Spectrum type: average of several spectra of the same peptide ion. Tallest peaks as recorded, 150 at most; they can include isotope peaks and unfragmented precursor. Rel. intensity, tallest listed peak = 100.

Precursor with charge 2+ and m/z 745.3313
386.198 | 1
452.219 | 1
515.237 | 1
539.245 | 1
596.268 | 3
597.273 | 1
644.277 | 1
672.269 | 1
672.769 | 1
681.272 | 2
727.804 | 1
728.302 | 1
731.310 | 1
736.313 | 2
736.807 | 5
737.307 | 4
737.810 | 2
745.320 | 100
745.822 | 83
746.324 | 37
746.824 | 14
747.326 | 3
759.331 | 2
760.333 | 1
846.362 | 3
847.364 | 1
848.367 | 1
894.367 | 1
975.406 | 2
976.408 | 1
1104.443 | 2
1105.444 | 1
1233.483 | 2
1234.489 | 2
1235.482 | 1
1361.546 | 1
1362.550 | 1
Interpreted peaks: b3 (386.198); y4 (452.219); b4 (515.237); y5 (539.245); y6 (596.268); y6 iso1 (597.273); b5 (644.277); y12-H2O++ (672.269); y12-NH3++ (672.769); y12++ (681.272); b6 (731.310); precursor-H2O++ (736.313); precursor-NH3++ (736.807); precursor-NH3++ iso1 (737.307); precursor-NH3++ iso2 (737.810); precursor++ (745.320); precursor++ iso1 (745.822); precursor++ iso2 (746.324); precursor++ iso3 (746.824); y7 (759.331); y7 iso1 (760.333); y8 (846.362); y8 iso1 (847.364); y8 iso2 (848.367); b7 (894.367); y9 (975.406); y9 iso1 (976.408); y10 (1104.443); y10 iso1 (1105.444); y11 (1233.483); y11 iso1 (1234.489); y11 iso2 (1235.482); y12 (1361.546); y12 iso1 (1362.550)
Peptide candidates:
1. KQEEESYGSGYGR [99%]
PTMs: none; Share of listed intensity explained: 98%

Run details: Material from Zea mays was analysed. The method of fragmentation was CID.